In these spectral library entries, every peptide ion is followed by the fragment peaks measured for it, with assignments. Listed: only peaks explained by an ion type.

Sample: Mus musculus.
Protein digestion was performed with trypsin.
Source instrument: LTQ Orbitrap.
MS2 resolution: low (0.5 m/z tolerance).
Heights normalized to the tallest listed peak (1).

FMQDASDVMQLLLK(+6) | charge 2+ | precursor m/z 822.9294
279.0 ; intensité 0.18 b2
492.3 ; intensité 0.40 y4
494.1 ; intensité 0.18 a4
522.1 ; intensité 0.20 b4
526.7 ; intensité 0.25 y9++
593.1 ; intensité 0.30 b5
620.3 ; intensité 0.33 y5
680.2 ; intensité 0.22 b6
683.8 ; intensité 0.67 y12++
751.3 ; intensité 0.16 y6
813.7 ; intensité 1.00 precursor-H2O++
850.6 ; intensité 0.56 y7
965.5 ; intensité 0.48 y8
1025.3 ; intensité 0.16 b9
1052.3 ; intensité 0.93 y9
1153.3 ; intensité 0.30 b10
1154.3 ; intensité 0.16 b10 isotope
1238.5 ; intensité 0.65 y11
1348.6 ; intensité 0.20 y12-H2O
1361.5 ; intensité 0.15 b12-H2O
1366.6 ; intensité 0.72 y12
1379.3 ; intensité 0.60 b12
Probability: 99%

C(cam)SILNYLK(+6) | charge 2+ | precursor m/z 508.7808
248.1 ; intensité 0.07 b2
266.3 ; intensité 0.03 y2
343.3 ; intensité 0.10 b3-H2O
361.2 ; intensité 0.07 b3
429.4 ; intensité 0.03 y3
474.3 ; intensité 0.04 b4
500.0 ; intensité 1.00 precursor-H2O++
543.4 ; intensité 0.09 y4
571.3 ; intensité 0.02 b5-NH3
656.5 ; intensité 0.20 y5
657.5 ; intensité 0.02 y5 isotope
769.6 ; intensité 0.16 y6
770.6 ; intensité 0.03 y6 isotope
Probability: 98%

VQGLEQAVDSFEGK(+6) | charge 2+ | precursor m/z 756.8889
228.1 ; intensité 0.09 b2
321.2 ; intensité 0.10 y3-H2O
339.3 ; intensité 0.09 y3
398.1 ; intensité 0.06 b4
486.2 ; intensité 0.18 y4
573.1 ; intensité 0.23 y5
655.2 ; intensité 0.07 b6
688.3 ; intensité 0.59 y6
689.3 ; intensité 0.20 y6 isotope
707.5 ; intensité 0.17 y13++
726.5 ; intensité 0.11 b7
747.8 ; intensité 0.19 precursor-H2O++
787.3 ; intensité 0.25 y7
808.4 ; intensité 0.05 b8-NH3
825.4 ; intensité 0.13 b8
826.2 ; intensité 0.09 b8 isotope
840.3 ; intensité 0.05 y8-H2O
858.1 ; intensité 0.71 y8
859.2 ; intensité 0.17 y8 isotope
923.4 ; intensité 0.08 b9-NH3
940.2 ; intensité 0.13 b9
986.6 ; intensité 0.30 y9
987.7 ; intensité 0.13 y9 isotope
1115.5 ; intensité 0.40 y10
1116.5 ; intensité 0.24 y10 isotope
1174.5 ; intensité 0.09 b11
1228.7 ; intensité 0.10 y11
1285.7 ; intensité 1.00 y12
1286.6 ; intensité 0.37 y12 isotope
Probability: 99%

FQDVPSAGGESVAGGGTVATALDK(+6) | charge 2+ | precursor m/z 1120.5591
391.3 ; intensité 0.08 b3
452.2 ; intensité 0.04 y4
462.3 ; intensité 0.08 a4
490.1 ; intensité 0.07 b4
553.5 ; intensité 0.06 y5
624.5 ; intensité 0.08 y6
717.3 ; intensité 0.02 a7
723.6 ; intensité 0.02 y7
727.5 ; intensité 0.02 b7-H2O
745.3 ; intensité 0.06 b7
824.6 ; intensité 0.03 y8
866.9 ; intensité 0.09 y20-H2O++
876.2 ; intensité 1.00 y20++
925.8 ; intensité 0.20 y21++
938.6 ; intensité 0.03 y10
988.5 ; intensité 0.04 b10
995.4 ; intensité 0.33 y11
996.5 ; intensité 0.03 y11 isotope
1047.6 ; intensité 0.03 a11
1066.5 ; intensité 0.33 y12
1146.6 ; intensité 0.08 a12
1156.5 ; intensité 0.02 b12-H2O
1165.6 ; intensité 0.03 y13
1174.6 ; intensité 0.06 b12
1175.5 ; intensité 0.03 b12 isotope
1227.6 ; intensité 0.04 b13-H2O
1245.7 ; intensité 0.08 b13
1246.7 ; intensité 0.02 b13 isotope
1252.6 ; intensité 0.12 y14
1381.8 ; intensité 0.03 y15
1438.7 ; intensité 0.05 y16
1439.9 ; intensité 0.04 y16 isotope
1495.7 ; intensité 0.29 y17
1496.9 ; intensité 0.11 y17 isotope
1598.8 ; intensité 0.04 b18-H2O
1616.7 ; intensité 0.05 b18
1617.7 ; intensité 0.04 b18 isotope
1669.9 ; intensité 0.02 b19-H2O
1687.8 ; intensité 0.05 b19
1751.0 ; intensité 0.55 y20
1752.0 ; intensité 0.47 y20 isotope
Probability: 99%